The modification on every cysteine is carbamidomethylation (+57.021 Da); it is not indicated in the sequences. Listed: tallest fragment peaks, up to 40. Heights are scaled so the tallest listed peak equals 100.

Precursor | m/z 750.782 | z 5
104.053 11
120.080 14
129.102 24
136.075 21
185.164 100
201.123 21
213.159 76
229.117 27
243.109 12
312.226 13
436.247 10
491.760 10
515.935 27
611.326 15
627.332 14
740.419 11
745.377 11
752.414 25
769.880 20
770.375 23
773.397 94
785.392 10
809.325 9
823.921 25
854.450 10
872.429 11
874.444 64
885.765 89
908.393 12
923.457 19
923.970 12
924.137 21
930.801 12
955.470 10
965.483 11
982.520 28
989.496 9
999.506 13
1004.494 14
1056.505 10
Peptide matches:
1. LVVEEGLNQLPYKECMVTTPTGYKYEGVKFEK | 0.90
Modifications: only the fixed ones; Monoisotopic mass: 3748.8732 Da; Protein: Uracil phosphoribosyltransferase homolog (UPRT, Q96BW1); Species: Homo sapiens; Order not shown by the fragments: L1-V2, E4-G6, P11-C15, P20-K24, Y25-K32
Explained peaks:
999.51,y8
773.40,y13(2+)
515.94,y13(3+)
823.92,y14(2+)
874.44,y15(2+)
923.97,y16(2+)
989.50,y17(2+)
885.77,y22(3+)
923.46,y23(3+)
213.16,b2
312.23,b3
627.33,b6
740.42,b7
854.45,b8
982.52,b9
129.10,y1-18
965.48,b9-17
185.16,a2
201.12,int. VT
229.12,int. VE
243.11,int. NQ
809.33,int. PYKECM
104.05,imm M
120.08,imm F
136.08,imm Y

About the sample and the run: Source organism: Homo sapiens. Experimental condition: extract: whole proteome; method: triplex SILAC (light/medium/heavy), basic reversed-phase fractionation, Q Exactive; silac mix: light lenalidomide 1 uM, medium lenalidomide 10 uM, heavy DMSO; fraction: 16. For digestion, trypsin was used. Acquired with HCD fragmentation.